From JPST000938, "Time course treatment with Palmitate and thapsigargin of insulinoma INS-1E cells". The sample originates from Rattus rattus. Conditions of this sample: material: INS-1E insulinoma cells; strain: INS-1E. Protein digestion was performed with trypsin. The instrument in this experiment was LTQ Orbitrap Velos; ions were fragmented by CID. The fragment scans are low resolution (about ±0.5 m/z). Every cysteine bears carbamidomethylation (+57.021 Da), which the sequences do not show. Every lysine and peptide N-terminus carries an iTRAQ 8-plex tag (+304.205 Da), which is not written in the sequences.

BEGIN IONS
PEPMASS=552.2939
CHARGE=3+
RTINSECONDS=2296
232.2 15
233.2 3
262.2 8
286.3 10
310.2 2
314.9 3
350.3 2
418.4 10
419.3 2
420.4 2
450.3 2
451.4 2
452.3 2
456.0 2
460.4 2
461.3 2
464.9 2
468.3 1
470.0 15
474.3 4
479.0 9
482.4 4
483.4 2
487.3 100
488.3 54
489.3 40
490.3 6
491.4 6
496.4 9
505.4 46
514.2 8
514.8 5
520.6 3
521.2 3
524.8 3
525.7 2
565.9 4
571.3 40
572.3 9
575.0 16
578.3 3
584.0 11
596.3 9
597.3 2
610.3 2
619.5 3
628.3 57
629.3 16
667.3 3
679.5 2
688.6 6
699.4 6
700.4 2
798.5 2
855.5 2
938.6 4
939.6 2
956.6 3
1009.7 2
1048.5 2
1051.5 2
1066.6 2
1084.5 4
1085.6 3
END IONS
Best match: IAPPDGTAGPPDSR, confident
Modified residues: only the fixed ones; Precursor mass error: -1.8 ppm; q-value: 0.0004; Order not fixed by the main ion series: P3-D5, P11-D12, S13-R14
Fragment matches: 262.2 = y2 | 286.3 = y5^2+ | 314.9 = y6^2+ | 350.3 = y7^2+ | 418.4 = b1 | 419.3 = b1 13C | 470.0 = b7-H2O^2+ | 474.3 = y4 | 479.0 = b7^2+ | 505.4 = b8-H2O^2+ | 514.2 = b8^2+ | 571.3 = y5 | 572.3 = y5 13C | 575.0 = y12-H2O^2+ | 584.0 = y12^2+ | 619.5 = y13^2+ | 628.3 = y6 | 629.3 = y6 13C | 699.4 = y7 | 700.4 = y7 13C | 798.5 = b5 | 855.5 = b6 | 938.6 = b7-H2O | 939.6 = b7-H2O 13C | 956.6 = b7 | 1084.5 = b9 | 1085.6 = b9 13C